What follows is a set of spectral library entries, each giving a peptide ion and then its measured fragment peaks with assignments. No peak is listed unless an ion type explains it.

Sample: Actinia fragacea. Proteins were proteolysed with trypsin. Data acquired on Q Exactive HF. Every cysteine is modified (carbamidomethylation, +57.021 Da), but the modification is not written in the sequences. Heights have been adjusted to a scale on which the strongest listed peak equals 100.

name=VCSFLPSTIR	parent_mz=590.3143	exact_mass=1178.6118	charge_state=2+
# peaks
Mz 120.081; ab 15; ion immonium F
Mz 133.043; ab 9; ion immonium C(cam)
Mz 175.118; ab 15; ion y1
Mz 232.111; ab 11; ion a2
Mz 235.108; ab 5; ion int(SF)
Mz 248.069; ab 6; ion int(CS)
Mz 260.105; ab 25; ion b2
Mz 287.170; ab 4; ion y5^2+
Mz 329.127; ab 8; ion b3-18
Mz 347.137; ab 6; ion b3
Mz 377.126; ab 12; ion int(CSF-18)
Mz 395.137; ab 15; ion int(CSF)
Mz 476.194; ab 5; ion b4-18
Mz 556.307; ab 10; ion y5-17
Mz 573.333; ab 97; ion y5
Mz 686.417; ab 28; ion y6
Mz 833.485; ab 25; ion y7
Mz 920.516; ab 100; ion y8
Mz 1080.546; ab 10; ion y9
P(correct): 99%

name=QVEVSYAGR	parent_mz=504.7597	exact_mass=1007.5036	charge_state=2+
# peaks
Mz 101.071; ab 17; ion a1
Mz 102.055; ab 22; ion immonium E
Mz 129.066; ab 20; ion int(AG)
Mz 136.075; ab 27; ion immonium Y
Mz 158.092; ab 23; ion y1-17
Mz 175.119; ab 77; ion y1
Mz 200.139; ab 42; ion a2
Mz 210.123; ab 23; ion b2-18
Mz 211.107; ab 25; ion b2-17
Mz 303.177; ab 23; ion y3
Mz 340.149; ab 18; ion b3-17
Mz 466.240; ab 23; ion y4
Mz 495.752; ab 49; ion precursor-18^2+
Mz 553.271; ab 100; ion y5
Mz 652.341; ab 49; ion y6
Mz 781.381; ab 94; ion y7
P(correct): 99%

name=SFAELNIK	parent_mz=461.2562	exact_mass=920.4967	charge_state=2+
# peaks
Mz 102.055; ab 9; ion immonium E
Mz 120.081; ab 47; ion immonium F
Mz 129.102; ab 29; ion y1-18
Mz 130.086; ab 12; ion y1-17
Mz 147.112; ab 24; ion y1
Mz 207.112; ab 100; ion a2
Mz 235.107; ab 20; ion b2
Mz 260.196; ab 12; ion y2
Mz 374.238; ab 7; ion y3
Mz 428.213; ab 10; ion int(AELN)
Mz 487.324; ab 9; ion y4
Mz 616.365; ab 10; ion y5
Mz 687.401; ab 40; ion y6
P(correct): 99%

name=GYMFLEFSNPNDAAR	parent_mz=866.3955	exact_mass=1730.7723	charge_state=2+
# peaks
Mz 104.053; ab 38; ion immonium M
Mz 120.081; ab 54; ion immonium F
Mz 136.076; ab 41; ion immonium Y
Mz 175.119; ab 30; ion y1
Mz 221.091; ab 52; ion b2
Mz 233.164; ab 20; ion int(FL-28)
Mz 251.120; ab 34; ion int(MF-28)
Mz 258.108; ab 30; ion int(DAA)
Mz 261.160; ab 25; ion int(FL)
Mz 279.117; ab 21; ion int(MF)
Mz 317.192; ab 43; ion y3
Mz 352.132; ab 55; ion b3
Mz 499.199; ab 20; ion b4
Mz 643.315; ab 78; ion y6
Mz 740.331; ab 23; ion y7-17
Mz 757.354; ab 48; ion y7
Mz 844.384; ab 62; ion y8
Mz 991.457; ab 100; ion y9
Mz 1120.497; ab 96; ion y10
Mz 1233.581; ab 54; ion y11
Mz 1234.587; ab 61; ion y11 isotope
P(correct): 99%